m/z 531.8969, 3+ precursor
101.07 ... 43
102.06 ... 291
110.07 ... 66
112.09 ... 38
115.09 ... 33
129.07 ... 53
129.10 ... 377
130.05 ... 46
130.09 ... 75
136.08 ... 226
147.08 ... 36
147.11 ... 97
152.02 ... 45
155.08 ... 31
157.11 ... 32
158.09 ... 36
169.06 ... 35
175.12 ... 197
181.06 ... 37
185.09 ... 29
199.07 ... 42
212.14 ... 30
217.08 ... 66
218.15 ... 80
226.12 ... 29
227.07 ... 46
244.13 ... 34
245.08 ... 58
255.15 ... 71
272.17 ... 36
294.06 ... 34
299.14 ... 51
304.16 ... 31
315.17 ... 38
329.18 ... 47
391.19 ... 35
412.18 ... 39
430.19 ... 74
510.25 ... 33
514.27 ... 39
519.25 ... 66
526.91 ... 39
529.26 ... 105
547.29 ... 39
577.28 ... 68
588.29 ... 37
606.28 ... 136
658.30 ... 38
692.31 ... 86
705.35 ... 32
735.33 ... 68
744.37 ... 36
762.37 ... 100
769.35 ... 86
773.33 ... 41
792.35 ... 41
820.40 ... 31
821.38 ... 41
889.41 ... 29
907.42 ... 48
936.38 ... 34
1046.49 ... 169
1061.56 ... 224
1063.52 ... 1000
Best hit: KDADVEDEDTEEAK 0.99
Precursor error: -0.1 ppm
Intensity explained: 29%
Bond coverage: 10 of 13
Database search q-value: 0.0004
Protein: RNA helicase aquarius (AQR, O60306)
Protein's organism: Homo sapiens
Observed mass: 1592.669 Da
Order not fixed by the main ion series: K1-D2, T10-E12
Assignments: 129.10 -> y1-H2O, 102.06 -> immonium E, 529.26 -> b5, 147.11 -> y1, 692.31 -> y6, 218.15 -> y2, 130.09 -> y1-NH3, 430.19 -> b4, 577.28 -> y5, 329.18 -> y3-H2O, 773.33 -> b7, 412.18 -> b4-H2O, 315.17 -> b3, 658.30 -> b6, 244.13 -> b2, 936.38 -> y8, 226.12 -> b2-H2O

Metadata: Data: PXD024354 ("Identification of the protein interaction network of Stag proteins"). organism=Homo sapiens. Recorded for this sample: strain: HCT116 RAD21-mAID-mClover OsTIR1; material: chromatin-bound protein immunoprecipitate. Proteolysis: trypsin. The spectra were recorded on Q Exactive. Note that fragments of known charge are reported as if singly charged.